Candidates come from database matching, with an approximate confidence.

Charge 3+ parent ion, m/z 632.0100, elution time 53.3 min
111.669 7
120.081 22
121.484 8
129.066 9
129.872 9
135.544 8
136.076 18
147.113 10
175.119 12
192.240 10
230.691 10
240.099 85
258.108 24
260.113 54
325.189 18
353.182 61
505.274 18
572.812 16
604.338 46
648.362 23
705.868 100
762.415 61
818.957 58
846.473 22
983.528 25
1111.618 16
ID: Q(deam)QLLDALQHELVTTQR
Probability: 70%
Other contenders: QQLLDALQHELVTTQR picked at isotope +1 [15%]; none of these [15%]
Protein match: HAUS augmin-like complex subunit 8 (HAUS8, Q9BT25); Protein positions: 259-274; Taxon: Homo sapiens; Observed mass: 1893.008 Da
Labelled peaks for the first candidate: y1 at 175.119, b2-H2O at 240.099, b2 at 258.108, b3-H2O at 353.182, y4 at 505.274, y5 at 604.338, y11++ at 648.362, y12++ at 705.868, y13++ at 762.415, y14++ at 818.957, y7 at 846.473, y8 at 983.528

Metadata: Sample source (organism): Homo sapiens. Fragmentation was carried out by HCD.